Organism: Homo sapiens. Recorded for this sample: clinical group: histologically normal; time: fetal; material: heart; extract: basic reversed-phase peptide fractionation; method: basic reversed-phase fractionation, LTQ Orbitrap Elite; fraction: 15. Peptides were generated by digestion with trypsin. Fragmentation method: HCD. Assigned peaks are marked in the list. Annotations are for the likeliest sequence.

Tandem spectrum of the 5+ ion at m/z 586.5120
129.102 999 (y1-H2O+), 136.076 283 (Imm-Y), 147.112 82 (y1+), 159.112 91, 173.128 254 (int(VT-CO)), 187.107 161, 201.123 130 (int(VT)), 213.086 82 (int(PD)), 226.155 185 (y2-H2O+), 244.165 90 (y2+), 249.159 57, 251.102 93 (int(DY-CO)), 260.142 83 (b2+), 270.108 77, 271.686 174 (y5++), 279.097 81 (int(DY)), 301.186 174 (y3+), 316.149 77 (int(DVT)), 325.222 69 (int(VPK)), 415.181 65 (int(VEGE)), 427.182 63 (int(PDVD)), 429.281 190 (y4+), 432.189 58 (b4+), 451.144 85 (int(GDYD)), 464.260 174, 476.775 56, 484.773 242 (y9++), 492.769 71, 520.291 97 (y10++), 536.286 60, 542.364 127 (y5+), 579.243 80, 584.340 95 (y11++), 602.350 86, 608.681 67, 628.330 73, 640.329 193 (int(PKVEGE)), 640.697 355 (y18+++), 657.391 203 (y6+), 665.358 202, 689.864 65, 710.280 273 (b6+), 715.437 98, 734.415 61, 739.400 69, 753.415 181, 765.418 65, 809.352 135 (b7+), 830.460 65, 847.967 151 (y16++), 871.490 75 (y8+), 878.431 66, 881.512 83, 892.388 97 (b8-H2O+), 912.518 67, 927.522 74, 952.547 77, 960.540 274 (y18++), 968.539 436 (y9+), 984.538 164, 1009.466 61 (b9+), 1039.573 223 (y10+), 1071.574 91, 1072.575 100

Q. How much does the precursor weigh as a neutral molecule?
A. 2927.524 Da; that is (m/z − 1.00728) times 5.

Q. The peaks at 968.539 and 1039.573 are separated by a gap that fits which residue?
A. The separation is 71.034, consistent with alanine (A) at residue mass 71.037.

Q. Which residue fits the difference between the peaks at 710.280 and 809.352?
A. The spacing comes out at 99.072. That corresponds to valine (V), residue mass 99.068.

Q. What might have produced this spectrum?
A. MKGDYDVTVPKVEGEIKAPDVDIKGPK - 0.99

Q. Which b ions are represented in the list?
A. b2, b4, b6, b7 and b9.

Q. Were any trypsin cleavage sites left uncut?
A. After K2, K11, K17 and K24; 4 in total.

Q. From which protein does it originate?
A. Neuroblast differentiation-associated protein AHNAK (AHNAK, Q09666), residues 1465 to 1491.